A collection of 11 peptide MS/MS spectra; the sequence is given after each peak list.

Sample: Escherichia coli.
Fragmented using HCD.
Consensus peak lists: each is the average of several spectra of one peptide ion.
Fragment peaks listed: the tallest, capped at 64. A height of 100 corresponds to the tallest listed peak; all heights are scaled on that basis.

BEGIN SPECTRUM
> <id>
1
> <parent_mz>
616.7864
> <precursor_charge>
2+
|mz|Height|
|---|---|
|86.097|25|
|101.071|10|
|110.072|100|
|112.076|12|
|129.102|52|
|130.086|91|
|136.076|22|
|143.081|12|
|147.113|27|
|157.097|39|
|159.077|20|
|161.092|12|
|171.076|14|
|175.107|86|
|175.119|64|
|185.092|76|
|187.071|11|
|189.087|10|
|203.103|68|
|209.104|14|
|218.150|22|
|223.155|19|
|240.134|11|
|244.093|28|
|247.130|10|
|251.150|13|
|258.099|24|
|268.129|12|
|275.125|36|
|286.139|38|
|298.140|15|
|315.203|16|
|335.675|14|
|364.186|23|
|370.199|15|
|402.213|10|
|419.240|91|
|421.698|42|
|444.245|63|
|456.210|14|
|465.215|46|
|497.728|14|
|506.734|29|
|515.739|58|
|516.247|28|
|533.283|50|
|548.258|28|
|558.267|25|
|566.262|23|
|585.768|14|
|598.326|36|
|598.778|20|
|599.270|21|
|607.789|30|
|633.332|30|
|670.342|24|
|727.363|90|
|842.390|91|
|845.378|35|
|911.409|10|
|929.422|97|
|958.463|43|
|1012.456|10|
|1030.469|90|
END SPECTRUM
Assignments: [(175.119, "y1 +R"), (419.240, "y3 +PF"), (533.283, "y4 +N"), (670.342, "y5 +H"), (335.675, "y5^2"), (727.363, "y6 +G"), (364.186, "y6^2"), (842.390, "y7 +N(+0.98)"), (421.698, "y7^2"), (929.422, "y8 +S"), (465.215, "y8^2"), (1030.469, "y9 +T"), (515.739, "y9^2"), (566.262, "y10^2 +T"), (203.103, "b2 +TT"), (402.213, "y3-NH3"), (1012.456, "y9-H2O"), (506.734, "y9-H2O^2"), (185.092, "b2-H2O"), (286.139, "b3-H2O"), (175.107, "a2"), (161.092, "int(TS-CO)"), (171.076, "int(TS-H2O)"), (189.087, "int(TS)"), (110.072, "immonium H"), (516.247, "y9^2 isotope")]
Best candidate: TTTSN(+0.98)GHNPFR [very strong]
Bond coverage: 9 of 10
Species: Escherichia coli

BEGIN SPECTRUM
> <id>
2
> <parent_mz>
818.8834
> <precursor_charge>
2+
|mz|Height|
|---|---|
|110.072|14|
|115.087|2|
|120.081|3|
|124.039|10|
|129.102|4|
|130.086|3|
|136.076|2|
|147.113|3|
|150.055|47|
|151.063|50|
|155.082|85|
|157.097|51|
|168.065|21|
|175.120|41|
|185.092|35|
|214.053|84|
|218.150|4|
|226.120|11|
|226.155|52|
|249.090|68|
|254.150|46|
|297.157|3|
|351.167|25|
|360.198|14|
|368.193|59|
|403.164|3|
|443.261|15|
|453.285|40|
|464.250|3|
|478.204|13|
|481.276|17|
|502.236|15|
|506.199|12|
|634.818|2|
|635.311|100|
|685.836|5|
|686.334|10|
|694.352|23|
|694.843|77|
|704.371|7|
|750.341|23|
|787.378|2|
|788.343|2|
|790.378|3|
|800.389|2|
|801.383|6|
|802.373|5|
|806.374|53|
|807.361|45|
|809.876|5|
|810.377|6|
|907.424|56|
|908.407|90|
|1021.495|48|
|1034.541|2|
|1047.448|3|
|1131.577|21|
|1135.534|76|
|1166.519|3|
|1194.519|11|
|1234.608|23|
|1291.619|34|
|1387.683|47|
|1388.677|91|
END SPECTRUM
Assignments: [(175.120, "y1 +R"), (360.198, "y3 +GQ"), (635.311, "y6 +STS"), (750.341, "y7 +N(+0.98)"), (807.361, "y8 +G"), (908.407, "y9 +T"), (1021.495, "y10 +L"), (1135.534, "y11 +N"), (1234.608, "y12 +V"), (1291.619, "y13 +G"), (1388.677, "y14 +P"), (694.843, "y14^2"), (249.090, "b2 +TM(+15.99)"), (403.164, "b4 +PG"), (502.236, "b5 +V"), (685.836, "y14-H2O^2"), (686.334, "y14-NH3^2"), (185.092, "b2-CH4SO"), (809.876, "prec-H2O^2"), (810.377, "prec-NH3^2"), (129.102, "int(GV-CO)"), (155.082, "int(PG)"), (157.097, "int(GV)"), (254.150, "int(PGV)"), (368.193, "int(PGVN)"), (481.276, "int(PGVNL)")]
Best candidate: TM(+15.99)PGVNLTGN(+0.98)STSGQR [very strong]
Bond coverage: 11 of 15
Species: Escherichia coli

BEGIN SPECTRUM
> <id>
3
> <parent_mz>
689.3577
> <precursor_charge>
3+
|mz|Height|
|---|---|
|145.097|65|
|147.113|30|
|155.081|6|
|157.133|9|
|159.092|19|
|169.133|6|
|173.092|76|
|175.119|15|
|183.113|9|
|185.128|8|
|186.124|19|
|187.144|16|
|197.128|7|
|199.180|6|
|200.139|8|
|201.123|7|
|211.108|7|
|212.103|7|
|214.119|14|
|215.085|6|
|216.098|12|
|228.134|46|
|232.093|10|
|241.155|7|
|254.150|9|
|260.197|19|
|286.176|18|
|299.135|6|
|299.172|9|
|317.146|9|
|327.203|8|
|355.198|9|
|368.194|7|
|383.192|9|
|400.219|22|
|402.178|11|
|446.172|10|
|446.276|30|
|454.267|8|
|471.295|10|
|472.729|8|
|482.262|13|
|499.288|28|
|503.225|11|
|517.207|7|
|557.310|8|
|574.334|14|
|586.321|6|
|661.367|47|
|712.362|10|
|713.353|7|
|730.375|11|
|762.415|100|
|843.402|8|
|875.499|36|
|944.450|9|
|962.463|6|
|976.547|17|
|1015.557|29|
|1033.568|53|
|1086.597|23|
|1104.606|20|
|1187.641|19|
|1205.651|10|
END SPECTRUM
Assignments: [(147.113, "y1 +K"), (260.197, "y2 +L"), (446.276, "y3 +W"), (574.334, "y4 +Q"), (661.367, "y5 +S"), (762.415, "y6 +T"), (875.499, "y7 +L"), (976.547, "y8 +T"), (1033.568, "y9 +G"), (1104.606, "y10 +A"), (1205.651, "y11 +T"), (712.362, "y13^2 +SM"), (173.092, "b2 +TA"), (286.176, "b3 +L"), (400.219, "b4 +N"), (499.288, "b5 +V"), (586.321, "b6 +S"), (730.375, "b8 +GS"), (962.463, "b10 +MT"), (557.310, "y4-NH3"), (1015.557, "y9-H2O"), (1086.597, "y10-H2O"), (1187.641, "y11-H2O"), (155.081, "b2-H2O"), (383.192, "b4-NH3"), (482.262, "b5-NH3"), (713.353, "b8-NH3"), (843.402, "b9-H2O"), (944.450, "b10-H2O"), (145.097, "a2"), (471.295, "a5"), (157.133, "int(AL-CO)"), (185.128, "int(AL)"), (186.124, "int(NV-CO)"), (200.139, "int(LN-CO)"), (214.119, "int(NV)"), (216.098, "int(SQ)"), (228.134, "int(LN)"), (232.093, "int(SGS)"), (299.135, "int(TSQ-H2O)"), (299.172, "int(ALN)"), (317.146, "int(TSQ)"), (327.203, "int(LNV)"), (402.178, "int(SQW)"), (503.225, "int(TSQW)"), (159.092, "immonium W")]
Best candidate: TALNVSGSMTAGTLTSQWLK [very strong]
Bond coverage: 18 of 19
Species: Escherichia coli

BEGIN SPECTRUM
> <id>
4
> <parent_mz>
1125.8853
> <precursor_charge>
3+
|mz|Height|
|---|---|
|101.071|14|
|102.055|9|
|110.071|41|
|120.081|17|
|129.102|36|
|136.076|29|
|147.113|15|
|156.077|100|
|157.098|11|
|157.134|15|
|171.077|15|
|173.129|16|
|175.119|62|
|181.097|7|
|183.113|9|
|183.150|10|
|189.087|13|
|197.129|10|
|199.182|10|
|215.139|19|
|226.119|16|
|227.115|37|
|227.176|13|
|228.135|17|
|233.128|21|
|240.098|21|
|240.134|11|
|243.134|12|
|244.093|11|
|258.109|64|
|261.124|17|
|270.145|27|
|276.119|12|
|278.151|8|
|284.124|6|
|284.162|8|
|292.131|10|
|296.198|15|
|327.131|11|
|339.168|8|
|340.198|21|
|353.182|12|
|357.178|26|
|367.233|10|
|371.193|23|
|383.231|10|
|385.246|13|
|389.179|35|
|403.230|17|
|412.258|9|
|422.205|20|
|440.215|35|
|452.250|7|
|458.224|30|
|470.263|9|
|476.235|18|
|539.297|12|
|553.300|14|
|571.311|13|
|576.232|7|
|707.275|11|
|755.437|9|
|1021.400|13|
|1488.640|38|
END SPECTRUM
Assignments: [(156.077, "y1 +H"), (227.115, "y2 +A"), (340.198, "y3 +L"), (539.297, "y5 +AQ"), (1488.640, "y13"), (189.087, "b2 +TS"), (276.119, "b3 +S"), (476.235, "b5 +LS"), (226.119, "y4-NH3^2"), (171.077, "b2-H2O"), (258.109, "b3-H2O"), (371.193, "b4-H2O"), (458.224, "b5-H2O"), (571.311, "b6-H2O"), (755.437, "b8-H2O"), (129.102, "int(GV-CO)"), (157.098, "int(GV)"), (199.182, "int(IL-CO)"), (227.176, "int(IL)"), (228.135, "int(AGV)"), (233.128, "int(PY-CO)"), (244.093, "int(NE)"), (261.124, "int(PY)"), (284.124, "int(PGE)"), (292.131, "int(YQ)"), (357.178, "int(AGVE)"), (385.246, "int(SILA)"), (389.179, "int(PYQ)"), (576.232, "int(PGEEY)"), (707.275, "int(PGEEYM)"), (101.071, "immonium Q"), (102.055, "immonium E"), (110.071, "immonium H"), (136.076, "immonium Y")]
Best candidate: TSSLSILAIAGVEPYQEKPGEEYMNEAQLAH [strong]
Bond coverage: 8 of 30
Species: Escherichia coli

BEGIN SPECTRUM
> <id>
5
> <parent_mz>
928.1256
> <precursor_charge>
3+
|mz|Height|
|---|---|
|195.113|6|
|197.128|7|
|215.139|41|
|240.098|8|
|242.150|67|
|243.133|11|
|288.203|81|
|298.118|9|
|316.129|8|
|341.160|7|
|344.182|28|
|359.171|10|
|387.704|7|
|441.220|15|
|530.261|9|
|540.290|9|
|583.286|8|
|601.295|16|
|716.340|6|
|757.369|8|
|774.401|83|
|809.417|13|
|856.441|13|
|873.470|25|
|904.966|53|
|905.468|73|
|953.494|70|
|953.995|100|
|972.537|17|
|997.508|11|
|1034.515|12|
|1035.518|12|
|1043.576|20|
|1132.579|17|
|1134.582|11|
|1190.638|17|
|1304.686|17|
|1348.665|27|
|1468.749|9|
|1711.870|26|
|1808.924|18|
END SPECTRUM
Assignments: [(441.220, "y3 +HER"), (540.290, "y4 +V"), (774.401, "y6 +PH"), (387.704, "y6^2"), (873.470, "y7 +V"), (972.537, "y8 +V"), (1043.576, "y9 +A"), (1190.638, "y10 +F"), (997.508, "y17^2"), (215.139, "b2 +TL"), (344.182, "b3 +E"), (530.261, "b4 +W"), (601.295, "b5 +A"), (757.369, "y6-NH3"), (856.441, "y7-NH3"), (197.128, "b2-H2O"), (583.286, "b5-H2O"), (195.113, "int(PP)"), (243.133, "int(LE)"), (298.118, "int(EW-H2O)"), (316.129, "int(EW)"), (341.160, "int(WAT-H2O)"), (359.171, "int(WAT)")]
Best candidate: TLEWATSSPPPFYN(+0.98)FAVVPHVHER [very strong]
Bond coverage: 12 of 23
Species: Escherichia coli

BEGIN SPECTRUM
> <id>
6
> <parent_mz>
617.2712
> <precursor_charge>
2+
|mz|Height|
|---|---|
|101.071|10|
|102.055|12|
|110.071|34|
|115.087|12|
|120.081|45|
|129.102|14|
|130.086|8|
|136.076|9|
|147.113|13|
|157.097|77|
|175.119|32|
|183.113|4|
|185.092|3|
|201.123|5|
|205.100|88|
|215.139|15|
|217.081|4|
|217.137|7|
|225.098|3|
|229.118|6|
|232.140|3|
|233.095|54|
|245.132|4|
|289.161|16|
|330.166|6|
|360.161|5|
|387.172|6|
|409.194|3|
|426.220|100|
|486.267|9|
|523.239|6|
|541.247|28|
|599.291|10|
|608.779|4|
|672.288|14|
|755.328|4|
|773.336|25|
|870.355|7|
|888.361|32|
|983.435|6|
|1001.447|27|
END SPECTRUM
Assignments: [(175.119, "y1 +R"), (232.140, "y2 +G"), (289.161, "y3 +G"), (426.220, "y4 +H"), (541.247, "y5 +N(+0.98)"), (672.288, "y6 +M"), (773.336, "y7 +T"), (387.172, "y7^2"), (888.361, "y8 +D"), (1001.447, "y9 +L"), (233.095, "b2 +TM"), (409.194, "y4-NH3"), (755.328, "y7-H2O"), (870.355, "y8-H2O"), (983.435, "y9-H2O"), (205.100, "a2"), (201.123, "int(LD-CO)"), (217.081, "int(DT)"), (217.137, "int(ML-CO)"), (229.118, "int(LD)"), (245.132, "int(ML)"), (330.166, "int(LDT)"), (360.161, "int(MLD)"), (110.071, "immonium H")]
Best candidate: TMLDTMN(+0.98)HGGR [very strong]
Bond coverage: 9 of 10
Species: Escherichia coli

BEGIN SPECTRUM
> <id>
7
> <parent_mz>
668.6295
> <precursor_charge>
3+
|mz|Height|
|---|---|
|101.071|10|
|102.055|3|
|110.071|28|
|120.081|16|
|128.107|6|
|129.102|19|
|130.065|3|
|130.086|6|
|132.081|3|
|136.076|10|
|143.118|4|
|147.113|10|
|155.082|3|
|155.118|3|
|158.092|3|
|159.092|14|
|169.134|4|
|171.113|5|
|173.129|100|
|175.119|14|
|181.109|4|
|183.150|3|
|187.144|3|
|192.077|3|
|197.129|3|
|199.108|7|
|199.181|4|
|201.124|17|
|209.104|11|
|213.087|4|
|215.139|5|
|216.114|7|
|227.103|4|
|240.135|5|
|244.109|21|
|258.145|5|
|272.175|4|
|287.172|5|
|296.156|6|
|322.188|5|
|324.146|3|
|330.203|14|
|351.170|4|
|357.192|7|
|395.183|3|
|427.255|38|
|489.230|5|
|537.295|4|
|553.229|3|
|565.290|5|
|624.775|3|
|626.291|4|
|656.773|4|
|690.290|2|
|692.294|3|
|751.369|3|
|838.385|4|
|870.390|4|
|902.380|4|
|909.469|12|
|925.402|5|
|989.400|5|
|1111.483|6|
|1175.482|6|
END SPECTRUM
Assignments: [(147.113, "y1 +K"), (351.170, "y3 +GM(+15.99)"), (553.229, "y5 +SD"), (690.290, "y6 +H"), (902.380, "y15^2"), (201.124, "b2 +TV"), (258.145, "b3 +G"), (129.102, "y1-H2O"), (130.086, "y1-NH3"), (287.172, "y3-CH4SO"), (489.230, "y5-CH4SO"), (626.291, "y6-CH4SO"), (989.400, "y9-CH4SO"), (1175.482, "y10-CH4SO"), (870.390, "y15-CH4SO^2"), (240.135, "b3-H2O"), (173.129, "a2"), (322.188, "int(IAH)"), (357.192, "int(GWI)"), (395.183, "int(AHW)"), (102.055, "immonium E"), (110.071, "immonium H"), (159.092, "immonium W")]
Best candidate: TVGWIAHWSEM(+15.99)HSDGM(+15.99)K [strong]
Bond coverage: 6 of 16
Species: Escherichia coli

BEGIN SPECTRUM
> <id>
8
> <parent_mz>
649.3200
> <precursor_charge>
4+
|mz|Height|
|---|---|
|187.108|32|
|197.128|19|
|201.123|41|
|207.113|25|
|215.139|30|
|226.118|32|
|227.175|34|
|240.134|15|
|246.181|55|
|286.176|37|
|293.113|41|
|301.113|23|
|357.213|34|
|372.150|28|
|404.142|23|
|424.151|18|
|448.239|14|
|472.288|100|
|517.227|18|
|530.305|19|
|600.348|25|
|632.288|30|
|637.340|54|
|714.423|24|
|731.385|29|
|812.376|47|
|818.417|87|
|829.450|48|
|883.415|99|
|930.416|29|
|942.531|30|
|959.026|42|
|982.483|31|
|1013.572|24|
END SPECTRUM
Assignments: [(246.181, "y2 +VK"), (448.239, "y4 +SD"), (812.376, "y7 +YNS"), (883.415, "y8 +A"), (982.483, "y9 +V"), (187.108, "b2 +SV"), (930.416, "b9"), (632.288, "y6-NH3"), (240.134, "b3-H2O"), (301.113, "int(DAN)"), (372.150, "int(DANA)"), (404.142, "int(NSSD)")]
Best candidate: SVANSQDIDLVVDANAVAYNSSDVK [strong]
Bond coverage: 7 of 24
Species: Escherichia coli

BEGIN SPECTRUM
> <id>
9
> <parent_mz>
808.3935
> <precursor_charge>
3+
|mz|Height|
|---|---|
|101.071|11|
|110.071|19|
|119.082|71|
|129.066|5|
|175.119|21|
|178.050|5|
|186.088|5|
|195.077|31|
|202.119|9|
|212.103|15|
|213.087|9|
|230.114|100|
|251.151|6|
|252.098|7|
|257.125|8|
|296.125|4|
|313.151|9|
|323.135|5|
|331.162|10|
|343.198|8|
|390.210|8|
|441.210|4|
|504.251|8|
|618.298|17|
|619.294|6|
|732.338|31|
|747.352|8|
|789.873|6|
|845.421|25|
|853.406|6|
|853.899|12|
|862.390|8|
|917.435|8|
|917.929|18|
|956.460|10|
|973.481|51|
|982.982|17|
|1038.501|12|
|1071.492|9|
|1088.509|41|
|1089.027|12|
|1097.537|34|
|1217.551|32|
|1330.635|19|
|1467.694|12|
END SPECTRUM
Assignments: [(175.119, "y1 +R"), (390.210, "y3 +SQ"), (504.251, "y4 +N"), (618.298, "y5 +N"), (732.338, "y6 +N"), (845.421, "y7 +I"), (973.481, "y8 +Q"), (1088.509, "y9 +N(+0.98)"), (1217.551, "y10 +E"), (1330.635, "y11 +L"), (1467.694, "y12 +H"), (982.982, "y16^2"), (1097.537, "y18^2 +TQ"), (230.114, "b2 +TQ"), (331.162, "b3 +T"), (789.873, "b13^2"), (853.406, "y14-H2O^2"), (853.899, "y14-NH3^2"), (917.435, "y15-H2O^2"), (917.929, "y15-NH3^2"), (1038.501, "y17-NH3^2"), (1089.027, "y18-NH3^2"), (212.103, "b2-H2O"), (213.087, "b2-NH3"), (313.151, "b3-H2O"), (441.210, "b4-H2O"), (202.119, "a2"), (251.151, "int(HL)"), (257.125, "int(QQ)"), (343.198, "int(TQL)"), (101.071, "immonium Q"), (110.071, "immonium H"), (619.294, "y5 isotope")]
Best candidate: TQTQLQQQHLEN(+0.98)QINNNSQR [very strong]
Bond coverage: 14 of 19
Species: Escherichia coli

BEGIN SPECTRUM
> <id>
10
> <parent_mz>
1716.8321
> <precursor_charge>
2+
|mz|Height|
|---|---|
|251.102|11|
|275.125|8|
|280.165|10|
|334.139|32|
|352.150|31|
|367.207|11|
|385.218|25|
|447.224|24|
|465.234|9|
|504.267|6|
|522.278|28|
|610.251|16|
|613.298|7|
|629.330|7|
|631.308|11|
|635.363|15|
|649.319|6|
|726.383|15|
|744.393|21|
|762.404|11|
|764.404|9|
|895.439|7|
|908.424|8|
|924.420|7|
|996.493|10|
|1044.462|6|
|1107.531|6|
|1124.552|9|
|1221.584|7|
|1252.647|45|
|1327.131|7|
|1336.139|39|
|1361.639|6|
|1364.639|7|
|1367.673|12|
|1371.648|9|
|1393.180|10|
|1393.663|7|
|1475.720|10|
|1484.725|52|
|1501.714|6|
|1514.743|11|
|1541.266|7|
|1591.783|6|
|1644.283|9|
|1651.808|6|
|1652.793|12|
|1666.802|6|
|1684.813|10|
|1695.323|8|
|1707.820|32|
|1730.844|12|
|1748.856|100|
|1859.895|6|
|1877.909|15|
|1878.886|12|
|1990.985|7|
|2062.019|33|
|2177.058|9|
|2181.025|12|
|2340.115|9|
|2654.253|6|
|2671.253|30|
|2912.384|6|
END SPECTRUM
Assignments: [(385.218, "y3 +HTK"), (522.278, "y4 +H"), (635.363, "y5 +I"), (764.404, "y6 +E"), (895.439, "y7 +M"), (996.493, "y8 +T"), (1124.552, "y9 +Q"), (1252.647, "y10 +K"), (1367.673, "y11 +D"), (1514.743, "y12 +F"), (1651.808, "y13 +H"), (1748.856, "y14 +P"), (1877.909, "y15 +E"), (1990.985, "y16 +L"), (2062.019, "y17 +A"), (2177.058, "y18 +D"), (2340.115, "y19 +Y"), (2671.253, "y22 +PYA"), (1336.139, "y22^2"), (1484.725, "y25^2 +PSL"), (1541.266, "y26^2 +L"), (1591.783, "y27^2 +T"), (251.102, "b2 +SY"), (352.150, "b3 +T"), (465.234, "b4 +L"), (649.319, "b6 +PS"), (762.404, "b7 +L"), (1371.648, "b12"), (1684.813, "b15 +ALE"), (2181.025, "b19"), (367.207, "y3-H2O"), (504.267, "y4-H2O"), (1107.531, "y9-NH3"), (1730.844, "y14-H2O"), (1859.895, "y15-H2O"), (2654.253, "y22-NH3"), (1327.131, "y22-H2O^2"), (1475.720, "y25-H2O^2"), (334.139, "b3-H2O"), (447.224, "b4-H2O"), (631.308, "b6-H2O"), (744.393, "b7-H2O"), (1666.802, "b15-H2O"), (1707.820, "prec-H2O^2"), (275.125, "int(HH)"), (610.251, "int(PYAYD)"), (629.330, "int(PSLPYA)"), (1652.793, "y13 isotope"), (1878.886, "y15 isotope")]
Best candidate: SYTLPSLPYAYDALEPHFDKQTMEIHHTK [very strong]
Bond coverage: 22 of 28
Species: Escherichia coli

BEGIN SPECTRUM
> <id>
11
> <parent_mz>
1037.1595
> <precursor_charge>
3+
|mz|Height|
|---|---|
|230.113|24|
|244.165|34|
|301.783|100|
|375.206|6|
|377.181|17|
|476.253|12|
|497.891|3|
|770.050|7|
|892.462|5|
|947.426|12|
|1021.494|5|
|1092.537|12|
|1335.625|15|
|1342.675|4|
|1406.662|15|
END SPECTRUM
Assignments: [(244.165, "y2 +PK"), (375.206, "y3 +M"), (476.253, "y4 +T"), (892.462, "y8"), (1021.494, "y9 +E"), (1092.537, "y10 +A"), (1335.625, "y13 +GDA"), (1406.662, "y14 +A"), (230.113, "b2 +TQ"), (377.181, "b3 +F"), (947.426, "b9"), (1342.675, "y14-CH4SO")]
Best candidate: TQFMGPEGVGNASLSNIAGDAAEGM(+15.99)LVTMPK [strong]
Bond coverage: 11 of 30
Species: Escherichia coli